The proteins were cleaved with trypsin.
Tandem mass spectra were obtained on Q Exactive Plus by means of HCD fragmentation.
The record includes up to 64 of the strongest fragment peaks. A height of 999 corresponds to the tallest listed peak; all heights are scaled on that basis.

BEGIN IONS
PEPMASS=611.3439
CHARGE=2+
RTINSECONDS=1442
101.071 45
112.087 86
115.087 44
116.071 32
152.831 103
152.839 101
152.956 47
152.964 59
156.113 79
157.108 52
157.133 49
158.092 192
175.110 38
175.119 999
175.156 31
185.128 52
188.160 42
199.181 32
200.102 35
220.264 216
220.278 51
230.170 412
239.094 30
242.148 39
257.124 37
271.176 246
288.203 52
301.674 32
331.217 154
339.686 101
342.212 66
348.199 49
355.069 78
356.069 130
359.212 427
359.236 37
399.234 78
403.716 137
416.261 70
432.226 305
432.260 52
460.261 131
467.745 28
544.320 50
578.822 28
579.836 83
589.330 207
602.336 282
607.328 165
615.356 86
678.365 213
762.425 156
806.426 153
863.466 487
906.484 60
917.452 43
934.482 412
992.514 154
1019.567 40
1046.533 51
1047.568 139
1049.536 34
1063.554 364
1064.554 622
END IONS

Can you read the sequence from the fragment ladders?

The 2+ precursor ion, m/z 611.3439, has neutral mass 1220.673 Da.

y ions read from the C-terminal end; the starting point is water plus a proton (19.018):
y1 175.119: +156.101 = R
y2 288.203: +113.084 = L/I
y3 359.236: +71.033 = A
y4 416.261: +57.025 = G
y5 544.320: +128.059 = Q
y6 615.356: +71.036 = A
y7 762.425: +147.069 = F
y8 863.466: +101.041 = T
Delta (MH+ - last y): 358.21 = E with the terminal +229.16

Take a proton (1.007) as the start and read the b series from the N-terminus:
b1 359.212: +358.205 = E with the terminal +229.16
b2 460.261: +101.049 = T
b3 607.328: +147.067 = F
b4 678.365: +71.037 = A
b5 806.426: +128.061 = Q
b? 934.482: +128.056 = a gap consistent with Q, or A + G
b? 1047.568: +113.086 = L/I
The last b ion falls 156.10 short of MH+ minus water, which corresponds to R

This spectrum was matched to (+229.16)-ETFAQGALR, which has a computed mass of 1220.672 Da. The ladders do not distinguish L from I.

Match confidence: 99%
Interpreted peaks: [(101.071, "imm Q"), (112.087, "imm R-17"), (157.108, "y1-18"), (157.133, "int(AL-28)"), (158.092, "y1-17"), (175.119, "y1"), (185.128, "int(AL)"), (200.102, "int(AQ)"), (230.170, "cleaved tag"), (242.148, "int(GAL)"), (257.124, "int(AQG)"), (271.176, "y2-17"), (288.203, "y2"), (331.217, "a1"), (342.212, "y3-17"), (359.212, "b1"), (359.236, "y3"), (399.234, "y4-17"), (416.261, "y4"), (460.261, "b2"), (544.320, "y5"), (602.336, "precursor-18^2+"), (607.328, "b3"), (615.356, "y6"), (678.365, "b4"), (762.425, "y7"), (806.426, "b5"), (863.466, "y8"), (906.484, "a7"), (917.452, "b7-17"), (934.482, "b7"), (1019.567, "a8"), (1047.568, "b8")]